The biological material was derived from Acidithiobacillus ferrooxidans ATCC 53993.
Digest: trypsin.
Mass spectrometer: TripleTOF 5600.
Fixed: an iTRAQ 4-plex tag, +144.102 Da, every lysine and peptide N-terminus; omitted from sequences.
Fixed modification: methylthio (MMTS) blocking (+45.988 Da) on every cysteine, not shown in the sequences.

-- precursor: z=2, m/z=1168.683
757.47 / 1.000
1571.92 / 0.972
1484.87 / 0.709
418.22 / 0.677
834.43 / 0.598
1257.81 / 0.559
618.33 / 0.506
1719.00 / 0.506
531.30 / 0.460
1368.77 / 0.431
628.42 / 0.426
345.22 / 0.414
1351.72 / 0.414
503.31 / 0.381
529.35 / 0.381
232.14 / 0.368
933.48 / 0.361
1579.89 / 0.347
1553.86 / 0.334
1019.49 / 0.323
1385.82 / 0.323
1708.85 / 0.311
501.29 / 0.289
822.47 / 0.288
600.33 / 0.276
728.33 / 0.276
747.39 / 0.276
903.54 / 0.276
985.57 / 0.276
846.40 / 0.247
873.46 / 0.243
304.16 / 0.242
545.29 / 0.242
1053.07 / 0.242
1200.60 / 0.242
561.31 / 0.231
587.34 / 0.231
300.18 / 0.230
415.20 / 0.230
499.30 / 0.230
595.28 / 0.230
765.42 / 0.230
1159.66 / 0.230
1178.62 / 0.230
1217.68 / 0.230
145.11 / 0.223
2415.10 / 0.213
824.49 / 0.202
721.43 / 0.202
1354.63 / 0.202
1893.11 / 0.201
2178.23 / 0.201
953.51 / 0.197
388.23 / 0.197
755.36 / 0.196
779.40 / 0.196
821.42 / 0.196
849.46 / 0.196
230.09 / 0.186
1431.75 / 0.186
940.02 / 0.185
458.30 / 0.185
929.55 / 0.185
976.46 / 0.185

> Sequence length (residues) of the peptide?
Its length is 18 residues.

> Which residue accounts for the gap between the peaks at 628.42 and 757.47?
A gap of 129.05 fits glutamate (E), residue mass 129.04.

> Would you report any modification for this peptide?
No.

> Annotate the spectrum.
{"cleaved tag": 145.11, "b1": 232.14, "b2": 418.22, "y4": 458.30, "a3": 503.31, "y5": 529.35, "b3": 531.30, "b4-18": 600.33, "b4": 618.33, "y6": 628.42, "b5-18": 747.39, "y7": 757.47, "b6-18": 834.43, "b7-18": 933.48, "b14^2+": 940.02, "y9": 985.57, "precursor-18^2+": 1159.66, "y11-17": 1368.77, "y11": 1385.82, "y12": 1484.87, "y13": 1571.92, "b11": 1579.89, "y14": 1719.00}

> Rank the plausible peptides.
#1 SWLSFSVQKLDEVAIIGR 99%

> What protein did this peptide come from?
5-methyltetrahydropteroyltriglutamate--homocysteine methyltransferase (metE, B5ELU7), residues 370 to 387.

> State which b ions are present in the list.
b1, b2, b3, b4, b11 and b14.

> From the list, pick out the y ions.
y4, y5, y6, y7, y9, y11, y12, y13 and y14.